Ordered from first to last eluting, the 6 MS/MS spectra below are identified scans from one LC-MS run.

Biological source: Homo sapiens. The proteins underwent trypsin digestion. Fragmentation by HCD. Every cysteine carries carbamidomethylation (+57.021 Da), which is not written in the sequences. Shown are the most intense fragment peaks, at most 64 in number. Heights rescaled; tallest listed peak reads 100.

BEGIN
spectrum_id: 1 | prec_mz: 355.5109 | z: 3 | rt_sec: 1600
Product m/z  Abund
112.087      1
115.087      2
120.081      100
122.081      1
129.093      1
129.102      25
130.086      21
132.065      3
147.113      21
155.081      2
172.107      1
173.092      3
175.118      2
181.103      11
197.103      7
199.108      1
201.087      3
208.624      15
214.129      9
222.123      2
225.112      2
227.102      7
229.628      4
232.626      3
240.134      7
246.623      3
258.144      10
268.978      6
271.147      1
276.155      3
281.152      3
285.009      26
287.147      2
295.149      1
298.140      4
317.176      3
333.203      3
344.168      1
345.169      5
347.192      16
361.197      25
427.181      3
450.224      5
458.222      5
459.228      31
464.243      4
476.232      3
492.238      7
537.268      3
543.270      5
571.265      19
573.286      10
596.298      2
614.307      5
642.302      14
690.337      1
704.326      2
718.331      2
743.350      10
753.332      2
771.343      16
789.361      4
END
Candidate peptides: {"FGRMPEAEK": "90%"}
PTMs: none; Formula: C46H73N13O14S; Precursor mass error: -1.1 ppm; Observed mass: 1063.511 Da
Marked peaks:
112.09,imm R-NH3
120.08,imm F
129.10,y1-H2O+
130.09,y1-NH3+
147.11,y1+
173.09,internal-EA-CO
181.10,b3++
199.11,internal-PE-CO
201.09,internal-EA
214.13,internal-GR
227.10,internal-PE
246.62,b4++
258.14,y2-H2O+
276.16,y2+
287.15,y5++
295.15,b5++
298.14,internal-PEA
333.20,a3+
344.17,b3-NH3+
345.17,internal-GRM
347.19,y3+
361.20,b3+
427.18,internal-PEAE
450.22,y8-H2O++
458.22,y4-H2O+
459.23,y8++
464.24,a4+
476.23,y4+
492.24,b4+
573.29,y5+
690.34,a6+
704.33,y6+
718.33,b6+

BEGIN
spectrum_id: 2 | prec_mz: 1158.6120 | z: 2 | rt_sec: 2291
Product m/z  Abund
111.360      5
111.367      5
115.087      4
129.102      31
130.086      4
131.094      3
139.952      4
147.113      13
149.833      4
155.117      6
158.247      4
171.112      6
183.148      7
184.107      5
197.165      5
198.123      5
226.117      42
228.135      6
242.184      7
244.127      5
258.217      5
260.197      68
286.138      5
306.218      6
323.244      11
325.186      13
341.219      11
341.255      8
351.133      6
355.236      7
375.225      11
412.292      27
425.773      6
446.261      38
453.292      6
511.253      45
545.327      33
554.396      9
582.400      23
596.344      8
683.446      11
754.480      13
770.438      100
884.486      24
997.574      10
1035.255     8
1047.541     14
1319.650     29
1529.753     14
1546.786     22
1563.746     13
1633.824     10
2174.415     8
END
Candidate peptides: {"KLVAGLTANEGSQYNPQVADLK": "99%"}
PTMs: none; Formula: C101H166N28O34; Precursor mass error: -1.2 ppm; From protein: Peroxisome proliferator-activated receptor delta (PPARD, Q03181); Observed mass: 2315.209 Da
Marked peaks:
129.10,y1-H2O+
130.09,y1-NH3+
147.11,y1+
171.11,internal-VA
198.12,internal-PQ-CO
226.12,internal-PQ
228.14,internal-QV
242.18,b2+
260.20,y2+
286.14,internal-VAD
323.24,b3-H2O+
325.19,internal-PQV
341.22,internal-LVAG
341.26,b3+
375.23,y3+
412.29,b4+
446.26,y4+
511.25,internal-PQVAD
545.33,y5+
582.40,b6+
683.45,b7+
754.48,b8+
770.44,y7+
884.49,y8+
997.57,b10+
1047.54,y9+
1319.65,y12+
1529.75,b15-NH3+
1546.79,b15+

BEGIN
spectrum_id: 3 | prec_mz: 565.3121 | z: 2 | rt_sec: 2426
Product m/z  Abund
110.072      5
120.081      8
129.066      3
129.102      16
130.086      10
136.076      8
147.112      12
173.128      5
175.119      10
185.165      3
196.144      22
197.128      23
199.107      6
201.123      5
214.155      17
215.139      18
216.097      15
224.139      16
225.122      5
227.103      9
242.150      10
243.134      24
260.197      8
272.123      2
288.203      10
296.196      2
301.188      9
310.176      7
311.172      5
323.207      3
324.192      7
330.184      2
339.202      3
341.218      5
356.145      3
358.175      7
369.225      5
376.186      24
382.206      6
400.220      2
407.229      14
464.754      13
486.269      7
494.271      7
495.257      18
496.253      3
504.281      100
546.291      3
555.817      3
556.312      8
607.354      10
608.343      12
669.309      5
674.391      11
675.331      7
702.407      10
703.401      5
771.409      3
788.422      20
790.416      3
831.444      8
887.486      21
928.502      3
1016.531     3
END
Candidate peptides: {"QLVNGLPPYK isolated at M+1": "90%"}
PTMs: none; Formula: C53H85N13O14; From protein: Peroxisome proliferator-activated receptor delta (PPARD, Q03181); Observed mass: 1128.610 Da (M+1 peak)
Marked peaks:
129.10,y1-H2O+
130.09,y1-NH3+
136.08,imm Y
147.11,y1+
214.16,a2+
224.14,b2-H2O+
225.12,b2-NH3+
242.15,b2+
310.18,y2+
323.21,b3-H2O+
324.19,b3-NH3+
341.22,b3+
358.18,internal-PPY
382.21,internal-NGLP
407.23,y3+
486.27,y4-H2O+
494.27,b5-H2O+
495.26,b5-NH3+
504.28,y4+
555.82,precursor-H2O++
556.31,precursor-NH3++
607.35,b6-H2O+
608.34,b6-NH3+
674.39,y6+
771.41,y7-NH3+
788.42,y7+

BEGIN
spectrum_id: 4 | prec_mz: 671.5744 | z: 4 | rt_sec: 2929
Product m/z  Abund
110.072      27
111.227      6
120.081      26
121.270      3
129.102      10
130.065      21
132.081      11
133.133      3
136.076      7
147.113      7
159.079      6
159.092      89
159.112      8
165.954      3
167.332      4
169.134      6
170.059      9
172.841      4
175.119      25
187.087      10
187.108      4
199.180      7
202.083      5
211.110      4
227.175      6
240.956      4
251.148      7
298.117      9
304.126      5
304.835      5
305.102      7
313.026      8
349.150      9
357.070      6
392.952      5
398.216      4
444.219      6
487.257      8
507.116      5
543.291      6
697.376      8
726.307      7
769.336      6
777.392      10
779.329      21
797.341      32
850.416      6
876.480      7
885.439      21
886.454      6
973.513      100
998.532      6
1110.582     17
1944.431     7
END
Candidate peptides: {"SVGHTEDAWQSNFLHPVIYYYR isolated at M+1": "90%"}
PTMs: none; Formula: C125H172N32O35; From protein: FAD-dependent oxidoreductase domain-containing protein 2 (FOXRED2, Q8IWF2); Observed mass: 2682.268 Da (M+1 peak)
Marked peaks:
110.07,imm H
120.08,imm F
136.08,imm Y
159.09,imm W
159.11,a2+
175.12,y1+
187.11,b2+
202.08,internal-SN
251.15,internal-LH
349.15,internal-SNF
398.22,internal-FLH
487.26,y7++
726.31,b7+
777.39,y5+
779.33,b8-H2O+
797.34,b8+
973.51,y7+
1110.58,y8+

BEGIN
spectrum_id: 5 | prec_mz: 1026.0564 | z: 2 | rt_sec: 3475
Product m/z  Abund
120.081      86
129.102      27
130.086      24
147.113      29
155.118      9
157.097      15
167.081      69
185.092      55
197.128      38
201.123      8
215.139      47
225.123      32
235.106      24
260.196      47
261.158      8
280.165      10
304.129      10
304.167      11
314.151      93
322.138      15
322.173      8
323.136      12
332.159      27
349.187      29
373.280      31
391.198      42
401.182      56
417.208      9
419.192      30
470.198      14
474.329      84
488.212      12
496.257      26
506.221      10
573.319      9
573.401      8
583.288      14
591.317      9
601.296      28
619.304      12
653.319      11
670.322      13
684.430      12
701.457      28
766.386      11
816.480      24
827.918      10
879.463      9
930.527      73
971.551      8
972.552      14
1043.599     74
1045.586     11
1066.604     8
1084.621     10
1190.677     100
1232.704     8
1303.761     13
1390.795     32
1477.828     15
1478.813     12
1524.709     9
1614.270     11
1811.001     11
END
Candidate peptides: {"[+42.0106]-SIPSFSSLFLNDQVTLLK": "99%"}
PTMs: acetylation on the N-terminus; Formula: C95H151N21O29; Precursor mass error: -0.2 ppm; From protein: Peroxisome proliferator-activated receptor delta (PPARD, Q03181); Observed mass: 2050.098 Da
Marked peaks:
120.08,imm F
129.10,y1-H2O+
130.09,y1-NH3+
147.11,y1+
157.10,internal-PS-CO
167.08,internal-PS-H2O
185.09,internal-PS
201.12,internal-SL
215.14,a2+
225.12,b2-H2O+
235.11,internal-SF
260.20,y2+
261.16,internal-LF
304.13,internal-SFS-H2O
314.15,internal-PSF-H2O
322.14,internal-SFS
322.17,b3-H2O+
332.16,internal-PSF
373.28,y3+
419.19,internal-PSFS
474.33,y4+
506.22,internal-PSFSS
573.40,y5+
619.30,internal-PSFSSL
684.43,y6-NH3+
701.46,y6+
816.48,y7+
930.53,y8+
1043.60,y9+
1190.68,y10+
1303.76,y11+
1390.80,y12+
1477.83,y13+

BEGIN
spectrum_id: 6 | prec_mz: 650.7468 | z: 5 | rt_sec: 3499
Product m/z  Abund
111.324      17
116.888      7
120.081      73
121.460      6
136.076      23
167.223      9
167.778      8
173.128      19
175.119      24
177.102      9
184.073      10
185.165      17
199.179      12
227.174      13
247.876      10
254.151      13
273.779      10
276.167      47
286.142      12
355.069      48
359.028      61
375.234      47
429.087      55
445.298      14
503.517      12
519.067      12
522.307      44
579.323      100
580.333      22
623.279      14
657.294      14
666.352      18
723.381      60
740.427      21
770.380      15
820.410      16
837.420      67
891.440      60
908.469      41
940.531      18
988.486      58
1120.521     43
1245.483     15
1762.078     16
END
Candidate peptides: {"YGVHEAIFAMLASIVNKDGLLVANGSGFVTR": "90%"}
PTMs: none; Formula: C147H233N39O42S; Precursor mass error: -1.2 ppm; From protein: Peroxisome proliferator-activated receptor delta (PPARD, Q03181); Observed mass: 3248.698 Da
Marked peaks:
120.08,imm F
136.08,imm Y
175.12,y1+
199.18,internal-LL-CO
227.17,internal-LL
276.17,y2+
375.23,y3+
522.31,y4+
579.32,y5+
657.29,b6+
666.35,y6+
723.38,y7+
770.38,b7+
837.42,y8+
891.44,y9-NH3+
908.47,y9+
988.49,b9+